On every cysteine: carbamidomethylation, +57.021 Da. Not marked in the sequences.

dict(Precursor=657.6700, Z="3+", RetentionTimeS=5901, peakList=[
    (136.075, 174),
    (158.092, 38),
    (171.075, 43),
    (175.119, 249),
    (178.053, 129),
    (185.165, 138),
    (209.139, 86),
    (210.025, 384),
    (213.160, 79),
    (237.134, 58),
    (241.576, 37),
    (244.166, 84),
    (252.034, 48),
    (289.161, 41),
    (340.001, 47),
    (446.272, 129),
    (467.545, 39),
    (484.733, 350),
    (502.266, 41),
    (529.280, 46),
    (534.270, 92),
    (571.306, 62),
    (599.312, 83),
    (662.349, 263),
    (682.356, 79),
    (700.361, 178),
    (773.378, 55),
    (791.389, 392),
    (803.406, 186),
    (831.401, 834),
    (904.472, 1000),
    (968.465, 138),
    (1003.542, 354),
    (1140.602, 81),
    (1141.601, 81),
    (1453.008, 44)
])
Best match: REALETMHVLESESLAR
Match confidence: 0.99
Modified residues: none; Calculated monoisotopic mass: 1969.9891 Da; Precursor mass error: -0.5 ppm; Bond coverage: 9 of 16; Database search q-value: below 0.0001; Source protein: Uncharacterized protein (LtaPh_2209500, A0A640KGX4); Protein's organism: Leishmania tarentolae
Peaks accounted for: 158.092 y(1)-NH3+, 175.119 y(1)+, 185.165 VL-CO internal, 209.139 HV-CO internal, 213.160 VL internal, 237.134 HV internal, 446.272 y(4)+, 484.733 b(8)++, 534.270 b(9)++, 599.312 b(5)+, 662.349 y(6)+, 682.356 b(6)-H2O+, 700.361 b(6)+, 773.378 y(7)-H2O+, 791.389 y(7)+, 803.406 a(7)+, 831.401 b(7)+, 904.472 y(8)+, 968.465 b(8)+, 1003.542 y(9)+, 1140.602 y(10)+, 1141.601 y(10)+ M+1

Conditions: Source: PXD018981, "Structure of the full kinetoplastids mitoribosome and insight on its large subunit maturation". Organisms in this study: Leishmania tarentolae and Trypanosoma cruzi cruzi. The sample was digested using trypsin. Tandem mass spectra were obtained on Q Exactive by means of HCD fragmentation.